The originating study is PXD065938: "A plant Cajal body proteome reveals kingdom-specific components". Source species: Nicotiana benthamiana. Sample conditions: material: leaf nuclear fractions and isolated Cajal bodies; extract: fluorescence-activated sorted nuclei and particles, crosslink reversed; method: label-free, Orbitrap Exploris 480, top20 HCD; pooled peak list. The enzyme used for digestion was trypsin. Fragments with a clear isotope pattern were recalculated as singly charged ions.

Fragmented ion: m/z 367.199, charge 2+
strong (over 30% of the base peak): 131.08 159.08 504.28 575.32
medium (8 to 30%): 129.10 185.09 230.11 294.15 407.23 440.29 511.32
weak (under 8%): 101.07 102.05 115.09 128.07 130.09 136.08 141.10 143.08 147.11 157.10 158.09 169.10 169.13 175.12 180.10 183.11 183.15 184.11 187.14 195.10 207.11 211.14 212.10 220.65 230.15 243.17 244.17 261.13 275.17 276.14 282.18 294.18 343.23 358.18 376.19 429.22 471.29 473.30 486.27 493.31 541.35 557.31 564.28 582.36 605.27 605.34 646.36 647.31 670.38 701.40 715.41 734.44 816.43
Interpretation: SAAPLM(ox)K (prob. 0.95)
Mods: oxidation on M6
Chemical formula: C31H56N8O10S
Intensity explained: 85%
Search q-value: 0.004
Neutral mass: 732.383 Da
Ion assignments: {"y4": 504.28, "b2": 159.08, "a2": 131.08, "y5": 575.32, "y4-CH4SO": 440.29, "y5-CH4SO": 511.32, "y2": 294.15, "y1-H2O": 129.10, "b3": 230.11, "y3": 407.23, "PLM(ox) internal": 358.18, "y1": 147.11, "y2-CH4SO": 230.15, "AA-CO internal": 115.09, "AP internal": 169.10, "AA internal": 143.08, "APLM(ox) internal": 429.22, "y6": 646.36, "PL internal": 211.14, "AP-CO internal": 141.10, "y6-CH4SO": 582.36, "y2-H2O": 276.14, "y1-NH3": 130.09, "y3-CH4SO": 343.23, "PL-CO internal": 183.15, "APL internal": 282.18, "LM(ox) internal": 261.13, "b3-H2O": 212.10, "y4-H2O": 486.27}